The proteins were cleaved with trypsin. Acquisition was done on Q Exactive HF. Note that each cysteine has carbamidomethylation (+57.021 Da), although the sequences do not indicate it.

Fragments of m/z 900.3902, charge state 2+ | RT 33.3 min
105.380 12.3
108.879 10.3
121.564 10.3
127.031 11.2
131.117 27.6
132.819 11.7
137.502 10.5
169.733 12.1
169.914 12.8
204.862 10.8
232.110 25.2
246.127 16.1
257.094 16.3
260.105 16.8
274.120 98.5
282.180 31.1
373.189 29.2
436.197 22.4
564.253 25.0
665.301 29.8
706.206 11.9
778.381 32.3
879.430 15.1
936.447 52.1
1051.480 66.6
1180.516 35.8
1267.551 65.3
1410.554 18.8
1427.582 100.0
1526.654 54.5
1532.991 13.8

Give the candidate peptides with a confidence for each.
LCVCSEDGTLTQCTR
Confidence in the match: 99%

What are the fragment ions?
436.197 -> y3, 564.253 -> y4, 665.301 -> y5, 778.381 -> y6, 879.430 -> y7, 936.447 -> y8, 1051.480 -> y9, 1180.516 -> y10, 1267.551 -> y11, 1427.582 -> y12, 1526.654 -> y13, 274.120 -> b2, 373.189 -> b3, 1410.554 -> y12-NH3, 246.127 -> a2, 232.110 -> internal-CV-CO, 260.105 -> internal-CV

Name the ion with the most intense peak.
At m/z 1427.582: y12, corresponding to the last 12 residues (CSEDGTLTQCTR), charge 1+.

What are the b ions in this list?
b2 and b3.

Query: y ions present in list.
y3, y4, y5, y6, y7, y8, y9, y10, y11, y12 and y13.